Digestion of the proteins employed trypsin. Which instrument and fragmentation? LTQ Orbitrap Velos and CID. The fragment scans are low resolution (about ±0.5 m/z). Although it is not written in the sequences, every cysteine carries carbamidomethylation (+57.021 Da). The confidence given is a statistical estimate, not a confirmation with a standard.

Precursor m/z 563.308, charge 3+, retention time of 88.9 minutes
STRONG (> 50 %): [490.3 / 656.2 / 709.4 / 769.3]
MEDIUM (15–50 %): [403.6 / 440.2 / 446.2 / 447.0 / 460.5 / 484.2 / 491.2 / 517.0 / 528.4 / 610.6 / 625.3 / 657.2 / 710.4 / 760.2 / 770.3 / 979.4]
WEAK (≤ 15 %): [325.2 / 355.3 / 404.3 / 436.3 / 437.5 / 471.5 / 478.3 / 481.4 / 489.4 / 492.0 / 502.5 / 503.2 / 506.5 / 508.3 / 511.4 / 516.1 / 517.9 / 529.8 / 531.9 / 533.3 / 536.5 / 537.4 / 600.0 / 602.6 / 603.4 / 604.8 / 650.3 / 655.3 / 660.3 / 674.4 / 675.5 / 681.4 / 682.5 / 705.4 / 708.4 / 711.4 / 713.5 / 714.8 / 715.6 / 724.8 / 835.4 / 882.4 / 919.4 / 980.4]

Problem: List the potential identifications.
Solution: FK[Label:2H(4)]GFPQPILSEDGSR[Label:13C(6)]
Match confidence: 99%

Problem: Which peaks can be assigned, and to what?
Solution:
mz,ion
325.2,y3
355.3,b6^2
403.6,b7^2
440.2,y4
460.5,b8^2
484.2,b4
490.3,y9^2
517.0,b9^2
625.3,b11^2
656.2,y6
657.2,y6 iso1
681.4,a6
682.5,b12^2
709.4,b6
769.3,y7
770.3,y7 iso1
882.4,y8
919.4,b8

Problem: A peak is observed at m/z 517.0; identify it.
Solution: Assignment for m/z 517.0: b9^2, i.e. the first 9 residues (FKGFPQPIL), charge 2+.

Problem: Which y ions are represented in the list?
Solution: y3, y4, y6, y7, y8 and y9.